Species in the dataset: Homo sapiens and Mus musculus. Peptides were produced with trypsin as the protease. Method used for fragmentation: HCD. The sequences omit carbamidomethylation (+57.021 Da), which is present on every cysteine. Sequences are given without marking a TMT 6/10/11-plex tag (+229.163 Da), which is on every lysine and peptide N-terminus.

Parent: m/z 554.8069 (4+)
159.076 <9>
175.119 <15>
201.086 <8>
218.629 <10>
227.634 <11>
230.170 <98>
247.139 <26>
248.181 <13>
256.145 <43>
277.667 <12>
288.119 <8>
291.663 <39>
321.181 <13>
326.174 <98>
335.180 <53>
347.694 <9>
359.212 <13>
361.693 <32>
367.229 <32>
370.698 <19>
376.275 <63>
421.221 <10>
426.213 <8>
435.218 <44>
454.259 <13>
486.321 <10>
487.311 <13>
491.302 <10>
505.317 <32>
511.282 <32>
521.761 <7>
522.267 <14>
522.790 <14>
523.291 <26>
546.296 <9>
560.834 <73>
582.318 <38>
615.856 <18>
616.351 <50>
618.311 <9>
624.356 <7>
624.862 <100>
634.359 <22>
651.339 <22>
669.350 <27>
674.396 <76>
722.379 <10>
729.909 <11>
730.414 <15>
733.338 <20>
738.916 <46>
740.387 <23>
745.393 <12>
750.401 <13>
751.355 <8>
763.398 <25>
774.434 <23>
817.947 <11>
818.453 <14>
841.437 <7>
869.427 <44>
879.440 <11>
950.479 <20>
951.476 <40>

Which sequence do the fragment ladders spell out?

The 4+ precursor at m/z 554.8069 corresponds to a neutral mass of 2215.198 Da.

y ions in order from the C-terminus, measured from water plus a proton (19.018):
y1 376.275: +357.257 = K(+229.16)
y2 505.317: +129.042 = E
y3 634.359: +129.042 = E
y4 763.398: +129.039 = E
Last y -> MH+ (whole peptide): 1452.81 = residues left unassigned

Beginning at a proton (1.007), read the b ions from the N-terminus:
b1 367.229: +366.222 = H with the terminal +229.16
b2 454.259: +87.030 = S
b3 511.282: +57.023 = G
b4 582.318: +71.036 = A
b5 669.350: +87.032 = S
b6 740.387: +71.037 = A
b7 869.427: +129.040 = E

Joining the ladders at b 869.427 and y 763.398: 584.39 = residues left unassigned

Reading, N- to C-terminus: HSGASAE[gap 584.39]EEEK (unresolved stretches are given as masses).

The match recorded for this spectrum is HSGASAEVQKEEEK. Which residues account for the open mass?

584.39 = VQK[+229.1629] (calculated 584.385)
The whole peptide comes to 2215.205 Da, against 2215.198 measured.

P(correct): 0.99
Peak annotations: 159.08 AS internal | 201.09 AE internal | 218.63 b2-18^2+ | 227.63 b2^2+ | 230.17 cleaved tag | 247.14 b3-18^2+ | 256.15 b3^2+ | 288.12 SAE internal | 291.66 b4^2+ | 326.17 b5-18^2+ | 335.18 b5^2+ | 361.69 b6-18^2+ | 367.23 b1 | 370.70 b6^2+ | 376.28 y1 | 426.21 b7-18^2+ | 435.22 b7^2+ | 454.26 b2 | 486.32 QK internal | 487.31 y2-18 | 505.32 y2 | 511.28 b3 | 560.83 y5^2+ | 582.32 b4 | 615.86 y6-18^2+ | 616.35 y3-18 | 624.86 y6^2+ | 634.36 y3 | 651.34 b5-18 | 669.35 b5 | 674.40 y7^2+ | 722.38 b6-18 | 729.91 y8-18^2+ | 730.41 y8-18^2+ isotope | 738.92 y8^2+ | 740.39 b6 | 745.39 y4-18 | 763.40 y4 | 774.43 y9^2+ | 817.95 y10^2+ | 818.45 y10^2+ isotope | 841.44 a7 | 869.43 b7 | 950.48 b8-18